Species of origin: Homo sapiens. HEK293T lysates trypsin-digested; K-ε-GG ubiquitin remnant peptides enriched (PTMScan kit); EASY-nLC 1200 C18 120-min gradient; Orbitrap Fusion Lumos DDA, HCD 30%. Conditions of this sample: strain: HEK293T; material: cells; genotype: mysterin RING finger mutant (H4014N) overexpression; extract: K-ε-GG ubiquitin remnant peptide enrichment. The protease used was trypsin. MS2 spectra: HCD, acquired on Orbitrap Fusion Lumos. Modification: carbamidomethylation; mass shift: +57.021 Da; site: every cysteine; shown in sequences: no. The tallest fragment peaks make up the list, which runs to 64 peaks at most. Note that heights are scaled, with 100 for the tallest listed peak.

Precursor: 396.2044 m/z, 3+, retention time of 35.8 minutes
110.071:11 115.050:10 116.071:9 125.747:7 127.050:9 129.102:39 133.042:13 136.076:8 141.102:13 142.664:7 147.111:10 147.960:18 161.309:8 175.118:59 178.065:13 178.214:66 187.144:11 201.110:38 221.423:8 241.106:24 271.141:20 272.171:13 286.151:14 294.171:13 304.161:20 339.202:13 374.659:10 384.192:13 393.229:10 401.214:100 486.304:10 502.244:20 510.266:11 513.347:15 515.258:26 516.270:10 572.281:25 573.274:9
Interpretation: VK(+114.04)CLGNPER
How sure: 0.99
Not ruled out: none found
Molecular formula: C48H83N17O16S | Protein: V-type proton ATPase catalytic subunit A (ATP6V1A, P38606) | Precursor neutral mass: 1185.591 Da
What each peak is:
mz,ion
401.214,y3
175.118,y1
201.110,y3^2+
515.258,y4
572.281,y5
304.161,y2
502.244,b3
286.151,y2-H2O
133.042,imm(C(cam))